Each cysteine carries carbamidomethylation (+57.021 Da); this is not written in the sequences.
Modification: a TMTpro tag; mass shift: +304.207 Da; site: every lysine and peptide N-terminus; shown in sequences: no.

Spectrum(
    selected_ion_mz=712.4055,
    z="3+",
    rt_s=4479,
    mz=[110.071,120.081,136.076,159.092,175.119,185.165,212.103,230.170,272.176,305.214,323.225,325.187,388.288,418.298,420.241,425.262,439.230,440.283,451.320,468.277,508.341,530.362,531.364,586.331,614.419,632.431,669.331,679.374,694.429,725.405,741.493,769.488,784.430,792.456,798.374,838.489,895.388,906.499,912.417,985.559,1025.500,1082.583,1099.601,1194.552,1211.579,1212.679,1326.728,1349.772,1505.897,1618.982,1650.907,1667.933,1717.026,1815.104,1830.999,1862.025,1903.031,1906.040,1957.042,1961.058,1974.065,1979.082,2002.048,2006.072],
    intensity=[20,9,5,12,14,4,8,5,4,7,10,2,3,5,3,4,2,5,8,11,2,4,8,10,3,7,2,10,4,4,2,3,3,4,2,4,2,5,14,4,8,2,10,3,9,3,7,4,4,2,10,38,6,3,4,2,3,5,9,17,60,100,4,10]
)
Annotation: 120.081 = immonium F, 136.076 = immonium Y, 175.119 = y1, 305.214 = intact tag, 325.187 = internal PNI, 439.230 = internal PNIN, 440.283 = a1, 468.277 = b1, 586.331 = y5, 679.374 = b3, 725.405 = y6-NH3, 792.456 = b4, 838.489 = y7-NH3, 906.499 = b5, 985.559 = y8-NH3, 1099.601 = y9-NH3, 1212.679 = y10-NH3, 1326.728 = y11-NH3, 1650.907 = y14-NH3, 1667.933 = y14, 1862.025 = b13
Rank 1: YPNININFLRPSQVR
Estimated confidence: 99%
Elemental formula: C91[13C]7H156N26[15N]2O25; Cleavages seen: 7 of 14; Protein match: F-actin monooxygenase (Mical3, A0A8I6A4K7); Species: Rattus norvegicus; Precursor neutral mass: 2134.195 Da; Residues whose order the peaks leave open: P2-N3, I6-R10, P11-Q13

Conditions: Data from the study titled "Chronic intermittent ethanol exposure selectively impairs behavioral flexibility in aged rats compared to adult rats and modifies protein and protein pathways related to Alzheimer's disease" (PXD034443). Sample origin: Rattus norvegicus. Sample conditions: material: hippocampus; time: young adult (8 weeks old at start); tmt mix: ethanol gavage and water gavage rats; fraction: 19. The enzyme used for digestion was trypsin. Mass spectrometer: Q Exactive HF.